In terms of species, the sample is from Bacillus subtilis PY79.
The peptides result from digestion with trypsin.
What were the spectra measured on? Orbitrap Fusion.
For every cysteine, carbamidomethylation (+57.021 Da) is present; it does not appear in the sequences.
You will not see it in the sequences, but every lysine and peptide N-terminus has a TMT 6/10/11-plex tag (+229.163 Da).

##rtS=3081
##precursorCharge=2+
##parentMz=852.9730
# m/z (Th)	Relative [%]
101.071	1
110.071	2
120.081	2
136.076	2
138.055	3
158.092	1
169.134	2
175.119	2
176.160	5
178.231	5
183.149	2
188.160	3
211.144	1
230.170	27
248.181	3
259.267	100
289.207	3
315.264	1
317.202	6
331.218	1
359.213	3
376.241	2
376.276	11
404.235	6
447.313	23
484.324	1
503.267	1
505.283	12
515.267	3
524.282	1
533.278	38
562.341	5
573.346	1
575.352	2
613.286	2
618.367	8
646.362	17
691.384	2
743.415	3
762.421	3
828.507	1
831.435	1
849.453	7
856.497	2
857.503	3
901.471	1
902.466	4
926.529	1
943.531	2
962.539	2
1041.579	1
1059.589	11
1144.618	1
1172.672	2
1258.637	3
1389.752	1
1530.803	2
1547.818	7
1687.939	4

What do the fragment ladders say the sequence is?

At charge 2+, a precursor m/z of 852.9730 gives a neutral mass of 1703.931 Da.

y series read C-terminus first; origin at water plus a proton (19.018):
y1 376.276: +357.258 = K(+229.16)
y2 447.313: +71.037 = A
y3 562.341: +115.028 = D
y4 691.384: +129.043 = E
y5 762.421: +71.037 = A
y6 849.453: +87.032 = S
y7 962.539: +113.086 = L/I
y8 1059.589: +97.050 = P
y9 1172.672: +113.083 = L/I
From the final y ion to the whole peptide (MH+): 532.27 = an unresolved gap

b ladder from the N-terminus, baseline proton = 1.007:
b1 317.202: +316.195 = S with the terminal +229.16
b2 404.235: +87.033 = S
b3 533.278: +129.043 = E
b4 646.362: +113.084 = L/I
b5 743.415: +97.053 = P
b6 856.497: +113.082 = L/I
b7 943.531: +87.034 = S
b? 1258.637: +315.106 = a gap consistent with E + W
From the final b ion to the whole peptide (MH+ minus water): 428.29 = a gap consistent with A + K(+229.16)

Peptide match SSELPLSAEDAK; calc. mass 1703.935 Da. The masses do not tell L from I, so that choice is not read from the ladders.

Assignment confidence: 0.99
Fragment annotation:
mz,ion
183.149,internal LP-CO
211.144,internal LP
230.170,intact tag
289.207,a1
317.202,b1
376.241,a2
376.276,y1
404.235,b2
447.313,y2
505.283,a3
515.267,b3-H2O
533.278,b3
562.341,y3
613.286,internal PLSAED
618.367,a4
646.362,b4
691.384,y4
743.415,b5
762.421,y5
828.507,a6
831.435,y6-H2O
849.453,y6
856.497,b6
943.531,b7
962.539,y7
1041.579,y8-H2O
1059.589,y8
1172.672,y9
1258.637,b10